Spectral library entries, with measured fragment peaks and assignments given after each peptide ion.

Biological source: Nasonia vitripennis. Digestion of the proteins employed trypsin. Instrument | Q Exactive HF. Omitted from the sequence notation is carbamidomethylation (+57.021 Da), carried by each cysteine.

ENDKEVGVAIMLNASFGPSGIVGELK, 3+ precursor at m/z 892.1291
m/z 185.128, Int. 7 int AI
m/z 199.180, Int. 14
m/z 201.123, Int. 14
m/z 217.136, Int. 7
m/z 228.135, Int. 8 int LN
m/z 260.197, Int. 8 y2
m/z 268.164, Int. 21
m/z 272.172, Int. 18
m/z 302.510, Int. 7
m/z 316.163, Int. 7
m/z 339.237, Int. 16
m/z 359.173, Int. 7 int MLN
m/z 446.258, Int. 22 y4
m/z 471.728, Int. 8 b9++
m/z 528.269, Int. 18 b10++
m/z 545.328, Int. 24 y5
m/z 715.323, Int. 7 b6
m/z 742.864, Int. 13 b14++
m/z 743.378, Int. 7
m/z 756.431, Int. 11
m/z 785.450, Int. 7
m/z 792.328, Int. 7
m/z 835.390, Int. 33
m/z 853.376, Int. 8
m/z 871.404, Int. 7 b8
m/z 872.436, Int. 14
m/z 899.518, Int. 55 y9
m/z 905.484, Int. 14
m/z 906.510, Int. 8
m/z 916.918, Int. 8
m/z 924.430, Int. 15 b9-H2O
m/z 941.521, Int. 24
m/z 942.457, Int. 35 b9
m/z 956.541, Int. 100 y10
m/z 992.445, Int. 15
m/z 1000.488, Int. 7
m/z 1002.499, Int. 8
m/z 1037.523, Int. 8 b10-H2O
m/z 1055.532, Int. 38 b10
m/z 1098.502, Int. 8
m/z 1103.605, Int. 47 y11
m/z 1104.590, Int. 23
m/z 1121.590, Int. 31
m/z 1122.594, Int. 65
m/z 1129.519, Int. 7
m/z 1150.544, Int. 8
m/z 1155.515, Int. 8
m/z 1156.006, Int. 16
m/z 1186.573, Int. 25 b11
m/z 1190.635, Int. 52 y12
m/z 1220.653, Int. 18
m/z 1221.664, Int. 37
m/z 1227.550, Int. 7
m/z 1230.552, Int. 7
m/z 1261.664, Int. 23 y13
m/z 1299.633, Int. 7
m/z 1334.737, Int. 21
m/z 1359.597, Int. 7
m/z 1375.720, Int. 26 y14
m/z 1376.706, Int. 16
m/z 1387.782, Int. 7
m/z 1409.673, Int. 7
m/z 1669.735, Int. 28
m/z 1670.768, Int. 22
Probability correct: 99%

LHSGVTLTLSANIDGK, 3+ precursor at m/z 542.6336
m/z 120.081, Int. 100
m/z 129.102, Int. 53 y1-H2O
m/z 130.086, Int. 18 y1-NH3
m/z 136.076, Int. 36
m/z 147.112, Int. 30 y1
m/z 157.097, Int. 10
m/z 173.128, Int. 13
m/z 175.119, Int. 17
m/z 186.087, Int. 10
m/z 186.123, Int. 18 y2-H2O
m/z 187.144, Int. 31
m/z 191.118, Int. 20
m/z 200.139, Int. 20
m/z 201.123, Int. 12
m/z 203.118, Int. 16
m/z 204.134, Int. 22 y2
m/z 215.139, Int. 20
m/z 219.112, Int. 11
m/z 228.133, Int. 11
m/z 234.123, Int. 12
m/z 251.120, Int. 14
m/z 251.150, Int. 24 b2
m/z 273.119, Int. 12 int SAN
m/z 319.159, Int. 24 y3
m/z 396.223, Int. 13 b8-H2O++
m/z 417.242, Int. 12
m/z 429.248, Int. 18
m/z 494.271, Int. 16 b5
m/z 530.330, Int. 16
m/z 546.286, Int. 20 y5
m/z 565.296, Int. 11
m/z 572.327, Int. 10
m/z 577.310, Int. 31 b6-H2O
m/z 591.762, Int. 21
m/z 595.319, Int. 28 b6
m/z 615.324, Int. 16
m/z 617.322, Int. 34 y6
m/z 625.292, Int. 10
m/z 629.397, Int. 17
m/z 634.831, Int. 19
m/z 648.315, Int. 11
m/z 658.367, Int. 16
m/z 672.309, Int. 14
m/z 679.342, Int. 10
m/z 684.364, Int. 12
m/z 686.362, Int. 64
m/z 690.402, Int. 16
m/z 704.355, Int. 89 y7
m/z 708.410, Int. 17
m/z 713.355, Int. 11
m/z 760.436, Int. 14
m/z 762.351, Int. 12
m/z 771.405, Int. 11
m/z 790.378, Int. 10
m/z 791.443, Int. 39 b8-H2O
m/z 799.442, Int. 34
m/z 802.425, Int. 17
m/z 807.398, Int. 13
m/z 809.446, Int. 17 b8
m/z 817.440, Int. 28 y8
m/z 826.442, Int. 22
m/z 857.487, Int. 23
m/z 918.493, Int. 14 y9
m/z 925.505, Int. 11
Probability correct: 99%

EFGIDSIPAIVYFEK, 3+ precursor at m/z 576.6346
m/z 120.081, Int. 61 immonium F
m/z 129.102, Int. 50 y1-H2O
m/z 130.087, Int. 18 y1-NH3
m/z 133.086, Int. 11
m/z 136.075, Int. 38 immonium Y
m/z 141.102, Int. 48 int PA-CO
m/z 143.117, Int. 34 int GI-CO
m/z 147.112, Int. 32 y1
m/z 169.097, Int. 86 int PA
m/z 171.113, Int. 16 int GI
m/z 173.129, Int. 13 int SI-CO
m/z 175.118, Int. 22
m/z 183.114, Int. 10 int SI-H2O
m/z 185.129, Int. 15 int AI
m/z 185.166, Int. 11 int IV-CO
m/z 197.129, Int. 11
m/z 199.181, Int. 11
m/z 201.088, Int. 12
m/z 201.123, Int. 26 int SI
m/z 207.160, Int. 10
m/z 213.161, Int. 10 int IV
m/z 215.140, Int. 15
m/z 217.136, Int. 23
m/z 229.117, Int. 18 int ID
m/z 231.112, Int. 29
m/z 243.135, Int. 14
m/z 244.167, Int. 11
m/z 249.124, Int. 24 a2
m/z 258.145, Int. 16 y2-H2O
m/z 259.109, Int. 21 b2-H2O
m/z 276.155, Int. 21 y2
m/z 277.119, Int. 12 b2
m/z 282.180, Int. 40 int IPA
m/z 283.144, Int. 17
m/z 286.141, Int. 16 int GID
m/z 334.140, Int. 12 b3
m/z 353.257, Int. 12
m/z 355.162, Int. 15
m/z 381.250, Int. 16 int PAIV
m/z 401.216, Int. 45
m/z 423.221, Int. 36 y3
m/z 429.209, Int. 19 b4-H2O
m/z 433.205, Int. 17 int FGID
m/z 483.767, Int. 83 y8++
m/z 507.253, Int. 14
m/z 536.198, Int. 15
m/z 544.236, Int. 11 b5-H2O
m/z 544.311, Int. 14 int PAIVY
m/z 586.285, Int. 68 y4
m/z 623.318, Int. 12
m/z 631.272, Int. 22 b6-H2O
m/z 649.282, Int. 14 b6
m/z 678.385, Int. 14
m/z 685.353, Int. 65 y5
m/z 695.359, Int. 16
m/z 741.410, Int. 11
m/z 741.898, Int. 17
m/z 742.402, Int. 22
m/z 787.457, Int. 11
m/z 798.441, Int. 87 y6
m/z 808.398, Int. 11
m/z 869.476, Int. 77 y7
m/z 924.526, Int. 12
m/z 966.526, Int. 100 y8
Probability correct: 99%

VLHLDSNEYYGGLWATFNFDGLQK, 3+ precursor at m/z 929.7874
m/z 199.180, Int. 8
m/z 201.123, Int. 7
m/z 228.134, Int. 13 int GGL
m/z 275.170, Int. 14 y2
m/z 278.114, Int. 13 int YGG
m/z 302.503, Int. 9
m/z 350.220, Int. 21 b3
m/z 413.131, Int. 13
m/z 445.277, Int. 48 y4
m/z 484.201, Int. 17
m/z 512.193, Int. 26
m/z 560.303, Int. 24 y5
m/z 571.299, Int. 27
m/z 578.330, Int. 7 b5
m/z 625.281, Int. 17
m/z 642.303, Int. 7
m/z 674.811, Int. 7 b12++
m/z 675.350, Int. 14
m/z 707.370, Int. 24 y6
m/z 779.388, Int. 15
m/z 790.386, Int. 17
m/z 804.379, Int. 7 y7-NH3
m/z 821.412, Int. 54 y7
m/z 824.386, Int. 13 b14++
m/z 879.417, Int. 7
m/z 903.472, Int. 24
m/z 908.446, Int. 48 b8
m/z 920.469, Int. 26
m/z 920.964, Int. 36
m/z 921.954, Int. 16
m/z 939.427, Int. 15
m/z 968.482, Int. 62 y8
m/z 1032.513, Int. 32
m/z 1044.526, Int. 13
m/z 1053.499, Int. 12 b9-H2O
m/z 1069.527, Int. 100 y9
m/z 1071.511, Int. 69 b9
m/z 1073.543, Int. 12
m/z 1103.550, Int. 82
m/z 1105.540, Int. 19
m/z 1122.543, Int. 13 y10-H2O
m/z 1123.537, Int. 15 y10-NH3
m/z 1140.563, Int. 88 y10
m/z 1159.564, Int. 15
m/z 1207.625, Int. 45
m/z 1216.630, Int. 51
m/z 1234.565, Int. 34 b10
m/z 1235.589, Int. 20
m/z 1249.555, Int. 7
m/z 1252.633, Int. 11
m/z 1272.644, Int. 17
m/z 1291.590, Int. 16 b11
m/z 1308.638, Int. 12 y11-H2O
m/z 1309.620, Int. 15 y11-NH3
m/z 1320.698, Int. 23
m/z 1321.666, Int. 20
m/z 1326.641, Int. 52 y11
m/z 1329.719, Int. 62
m/z 1331.686, Int. 16
m/z 1348.613, Int. 75 b12
m/z 1433.697, Int. 13 a13
m/z 1461.696, Int. 64 b13
m/z 1600.802, Int. 7
m/z 1648.793, Int. 13
Probability correct: 99%

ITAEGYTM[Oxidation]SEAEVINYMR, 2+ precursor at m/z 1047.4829
m/z 147.112, Int. 14
m/z 171.113, Int. 11
m/z 173.092, Int. 16 int TA
m/z 175.119, Int. 42 y1
m/z 187.144, Int. 17 a2
m/z 197.128, Int. 44 b2-H2O
m/z 201.087, Int. 16 int AE
m/z 214.155, Int. 13
m/z 215.139, Int. 32 b2
m/z 242.151, Int. 19
m/z 258.108, Int. 21 int AEG
m/z 268.165, Int. 42 b3-H2O
m/z 301.128, Int. 38
m/z 306.158, Int. 20 y2
m/z 393.176, Int. 13
m/z 415.219, Int. 14 b4
m/z 429.187, Int. 11
m/z 469.224, Int. 30 y3
m/z 504.211, Int. 18
m/z 522.223, Int. 17
m/z 583.264, Int. 89 y4
m/z 607.309, Int. 14 a6
m/z 617.291, Int. 12 b6-H2O
m/z 635.303, Int. 11 b6
m/z 696.347, Int. 74 y5
m/z 700.438, Int. 15
m/z 795.417, Int. 55 y6
m/z 812.428, Int. 12
m/z 840.422, Int. 11
m/z 847.476, Int. 11
m/z 891.437, Int. 11
m/z 924.459, Int. 50 y7
m/z 995.496, Int. 73 y8
m/z 997.487, Int. 13
m/z 1030.494, Int. 11
m/z 1037.596, Int. 14
m/z 1038.495, Int. 11
m/z 1041.518, Int. 13
m/z 1071.593, Int. 14
m/z 1106.532, Int. 12 y9-H2O
m/z 1124.538, Int. 47 y9
m/z 1131.599, Int. 11
m/z 1193.570, Int. 12 y10-H2O
m/z 1211.569, Int. 100 y10
m/z 1293.652, Int. 47
m/z 1294.630, Int. 73
m/z 1332.656, Int. 12
m/z 1356.216, Int. 11
m/z 1356.698, Int. 16
m/z 1358.609, Int. 53 y11
m/z 1360.625, Int. 13
m/z 1383.696, Int. 11
m/z 1395.651, Int. 69 y12-CH4SO
m/z 1400.718, Int. 13
m/z 1412.715, Int. 12
m/z 1459.652, Int. 78 y12
m/z 1558.713, Int. 19 y13-CH4SO
m/z 1615.750, Int. 40 y14-CH4SO
m/z 1622.724, Int. 23 y13
m/z 1624.812, Int. 17
m/z 1625.846, Int. 12
m/z 1641.864, Int. 44
m/z 1679.734, Int. 47 y14
m/z 1808.791, Int. 12 y15
Probability correct: 99%